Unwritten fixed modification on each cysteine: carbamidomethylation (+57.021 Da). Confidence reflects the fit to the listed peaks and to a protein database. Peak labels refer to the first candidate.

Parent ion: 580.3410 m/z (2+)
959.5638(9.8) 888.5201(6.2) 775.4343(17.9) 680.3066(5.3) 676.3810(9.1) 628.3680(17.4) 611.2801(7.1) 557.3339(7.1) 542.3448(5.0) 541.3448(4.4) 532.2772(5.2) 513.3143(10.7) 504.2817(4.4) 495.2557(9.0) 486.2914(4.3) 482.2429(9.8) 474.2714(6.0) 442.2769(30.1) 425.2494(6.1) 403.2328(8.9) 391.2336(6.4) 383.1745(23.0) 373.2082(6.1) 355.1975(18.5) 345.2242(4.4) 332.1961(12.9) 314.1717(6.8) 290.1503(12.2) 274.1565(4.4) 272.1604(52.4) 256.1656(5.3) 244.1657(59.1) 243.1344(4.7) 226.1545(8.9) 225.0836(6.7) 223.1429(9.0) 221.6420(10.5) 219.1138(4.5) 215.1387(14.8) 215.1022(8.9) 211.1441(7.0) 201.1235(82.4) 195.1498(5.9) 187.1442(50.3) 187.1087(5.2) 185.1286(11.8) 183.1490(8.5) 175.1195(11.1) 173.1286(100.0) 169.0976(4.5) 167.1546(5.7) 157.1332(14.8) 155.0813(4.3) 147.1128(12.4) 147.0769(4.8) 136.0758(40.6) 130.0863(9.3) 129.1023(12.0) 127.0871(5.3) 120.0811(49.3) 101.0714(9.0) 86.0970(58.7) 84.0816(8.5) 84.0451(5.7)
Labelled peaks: y1 (147.1128); y2 (244.1657); y3 (373.2082); y4 (486.2914); y5 (557.3339); y6 (628.3680); y7 (775.4343); y8 (888.5201); y9 (959.5638); b2 (201.1235); b3 (272.1604); y1-H2O (129.1023); y1-NH3 (130.0863); y2-H2O (226.1545); y3-H2O (355.1975); a2 (173.1286); internal-LA-CO (157.1332); internal-LA (185.1286); internal-LE-CO (215.1387); internal-FA (219.1138); internal-LE (243.1344); internal-AAL (256.1656); internal-FAA (290.1503); internal-ALE (314.1717); internal-ALF (332.1961); internal-ALFA (403.2328); immonium E-H2O (84.0451); immonium K-NH3 (84.0816); immonium L/I (86.0970); immonium F (120.0811)
Proposed peptide: SLALFAALEPK (prob. 99%)
Elemental formula: C55H90N12O15; Mass error: +2.2 ppm; Share of listed intensity explained: 65%; Backbone bonds with an ion: 9 of 10; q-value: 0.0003; Species: Caenorhabditis elegans; Precursor neutral mass: 1158.667 Da

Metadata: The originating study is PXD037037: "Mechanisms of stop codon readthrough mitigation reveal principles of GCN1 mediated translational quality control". Species listed for the study: Caenorhabditis elegans and Homo sapiens. The digestion used trypsin. Acquisition: HCD on Q Exactive HF.